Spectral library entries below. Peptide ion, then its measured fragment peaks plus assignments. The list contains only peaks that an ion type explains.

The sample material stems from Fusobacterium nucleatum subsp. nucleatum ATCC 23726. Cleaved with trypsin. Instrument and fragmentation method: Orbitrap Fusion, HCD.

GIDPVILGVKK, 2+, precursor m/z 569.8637
129.10 35 y1-H2O
130.09 9 y1-NH3
143.12 100 a2
147.11 16 y1
169.13 23 int PV-CO
171.11 39 b2
185.09 8 int DP-CO
197.13 25 int PV
201.12 9 int ID-CO
213.09 8 int DP
229.12 11 int ID
258.15 9 a3
275.21 17 y2
284.20 5 int ILG
286.14 25 b3
310.21 17 int PVI
312.16 21 int DPV
383.27 6 int VILG
423.30 4 int PVIL
425.24 9 int IDPV
427.30 21 y8++
431.30 23 y4
480.32 10 int PVILG
544.38 31 y5
579.39 8 int PVILGV
595.35 9 b6
657.47 42 y6
756.54 18 y7
853.59 45 y8
968.62 18 y9
Reliability: 99%